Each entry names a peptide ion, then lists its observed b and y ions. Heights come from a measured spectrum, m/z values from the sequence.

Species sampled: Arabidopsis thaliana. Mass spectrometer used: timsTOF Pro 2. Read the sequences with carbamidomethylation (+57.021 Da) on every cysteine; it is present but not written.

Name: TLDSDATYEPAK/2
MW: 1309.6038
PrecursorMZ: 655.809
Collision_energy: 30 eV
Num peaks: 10
315.203 240 y3
330.166 509 b3
532.225 529 b5
607.309 420 y5
708.356 999 y6
779.393 310 y7
894.420 265 y8
981.452 275 y9
1096.479 515 y10
1209.563 165 y11

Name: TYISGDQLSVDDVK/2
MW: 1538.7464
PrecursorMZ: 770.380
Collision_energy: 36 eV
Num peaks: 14
265.118 489 b2
378.202 261 b3
476.235 353 y4
522.256 301 b5
575.304 463 y5
662.336 275 y6
765.341 88 b7
775.420 206 y7
878.425 356 b8
903.478 213 y8
1018.505 349 y9
1075.527 364 y10
1162.559 999 y11
1275.643 118 y12

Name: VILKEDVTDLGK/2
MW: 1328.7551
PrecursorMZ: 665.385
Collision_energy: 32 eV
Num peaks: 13
533.293 549 y5
583.381 333 b5
632.361 590 y6
698.408 269 b6
747.388 999 y7
797.477 339 b7
876.431 415 y8
898.524 479 b8
1004.526 327 y9
1013.551 286 b9
1117.610 561 y10
1126.635 245 b10
1183.657 637 b11

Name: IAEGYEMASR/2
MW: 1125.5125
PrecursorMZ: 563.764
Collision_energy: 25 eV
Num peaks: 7
464.229 384 y4
534.256 999 b5
593.271 905 y5
756.334 652 y6
813.356 739 y7
942.399 775 y8
1013.436 652 y9